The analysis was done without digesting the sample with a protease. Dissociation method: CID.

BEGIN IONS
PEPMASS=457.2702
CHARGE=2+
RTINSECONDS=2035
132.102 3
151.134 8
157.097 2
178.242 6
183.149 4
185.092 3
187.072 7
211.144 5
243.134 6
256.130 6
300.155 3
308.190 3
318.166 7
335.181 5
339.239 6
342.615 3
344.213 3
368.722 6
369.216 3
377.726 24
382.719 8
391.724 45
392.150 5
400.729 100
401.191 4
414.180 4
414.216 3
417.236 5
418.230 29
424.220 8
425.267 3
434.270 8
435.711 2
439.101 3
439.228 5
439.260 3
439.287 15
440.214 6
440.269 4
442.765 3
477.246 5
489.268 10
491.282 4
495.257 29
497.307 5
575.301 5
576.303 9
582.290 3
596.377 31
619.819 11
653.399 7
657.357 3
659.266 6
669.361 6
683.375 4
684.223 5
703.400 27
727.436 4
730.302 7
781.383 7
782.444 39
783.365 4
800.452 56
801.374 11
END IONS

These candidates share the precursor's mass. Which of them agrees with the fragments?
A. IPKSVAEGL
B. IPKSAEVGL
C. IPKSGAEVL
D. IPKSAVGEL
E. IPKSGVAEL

Answer: D

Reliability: very high
Fragment annotation: 132.102 [y1] | 157.097 [int VG] | 183.149 [a2] | 187.072 [int GE] | 211.144 [b2] | 243.134 [y2-H2O] | 300.155 [y3-H2O] | 318.166 [y3] | 339.239 [b3] | 382.719 [b8-H2O^2] | 391.724 [b8^2] | 400.729 [y8^2] | 417.236 [y4] | 497.307 [b5] | 575.301 [y6] | 596.377 [b6] | 653.399 [b7] | 703.400 [y7] | 782.444 [b8] | 800.452 [y8]